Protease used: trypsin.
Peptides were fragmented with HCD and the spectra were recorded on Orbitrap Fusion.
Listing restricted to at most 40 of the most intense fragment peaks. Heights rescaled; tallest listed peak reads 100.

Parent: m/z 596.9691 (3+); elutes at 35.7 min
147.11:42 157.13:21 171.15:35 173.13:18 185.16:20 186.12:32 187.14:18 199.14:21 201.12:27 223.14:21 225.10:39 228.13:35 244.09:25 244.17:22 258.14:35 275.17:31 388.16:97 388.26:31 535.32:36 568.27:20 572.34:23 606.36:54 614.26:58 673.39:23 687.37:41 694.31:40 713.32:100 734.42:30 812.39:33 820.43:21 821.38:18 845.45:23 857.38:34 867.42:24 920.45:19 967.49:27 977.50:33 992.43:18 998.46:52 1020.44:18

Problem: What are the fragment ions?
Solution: 147.11 y1 | 171.15 int(VV-CO) | 199.14 int(VV) | 225.10 b2 | 244.09 int(DQ) | 258.14 y2-NH3 | 275.17 y2 | 388.16 b3 | 388.26 y3 | 535.32 y4 | 606.36 y5 | 614.26 b5 | 713.32 b6 | 734.42 y6 | 812.39 b7 | 845.45 y7-NH3 | 977.50 y8

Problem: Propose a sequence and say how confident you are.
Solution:
- SHYPEVVDQQAFIQK - 99%

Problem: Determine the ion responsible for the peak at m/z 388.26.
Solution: It is y3 at m/z 388.26: the last 3 residues (IQK), charge 1+.

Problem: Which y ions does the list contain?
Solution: y1, y2, y3, y4, y5, y6 and y8.

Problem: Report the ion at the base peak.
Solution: What appears at m/z 713.32 is b6, namely the first 6 residues (SHYPEV), charge 1+.